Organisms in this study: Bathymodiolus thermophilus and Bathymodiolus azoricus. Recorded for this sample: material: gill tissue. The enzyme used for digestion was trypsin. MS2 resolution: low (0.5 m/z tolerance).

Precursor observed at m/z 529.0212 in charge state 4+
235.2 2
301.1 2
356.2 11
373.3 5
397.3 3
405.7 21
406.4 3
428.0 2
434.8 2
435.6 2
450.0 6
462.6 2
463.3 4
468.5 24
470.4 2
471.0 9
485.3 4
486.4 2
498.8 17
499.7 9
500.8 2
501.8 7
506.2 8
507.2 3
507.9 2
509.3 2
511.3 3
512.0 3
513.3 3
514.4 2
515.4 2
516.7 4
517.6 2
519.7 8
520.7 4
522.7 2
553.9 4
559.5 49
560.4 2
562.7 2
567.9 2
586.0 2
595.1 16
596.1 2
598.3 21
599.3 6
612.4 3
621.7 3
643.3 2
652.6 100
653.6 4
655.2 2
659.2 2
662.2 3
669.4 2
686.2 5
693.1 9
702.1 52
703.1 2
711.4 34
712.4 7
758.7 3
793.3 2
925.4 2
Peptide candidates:
1. HSMELLVDAPMDMGLGIKR - firm, 99%
Modified residues: none
Molecular formula: C90H153N25O27S3
Calculated monoisotopic mass: 2112.0530 Da
Matched intensity: 69%
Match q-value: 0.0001
Precursor neutral mass: 2112.056 Da
Identified fragments: b3 or b6^2 at 356.2, b7^2 at 405.7, y13^3 at 468.5, b4 at 485.3, b9^2 at 498.8, y10^2 at 559.5, y11^2 at 595.1, b5 at 598.3, b5 isotope at 599.3, y12^2 at 652.6, y13^2 at 702.1, b6 at 711.4, b6 isotope at 712.4, b8 at 925.4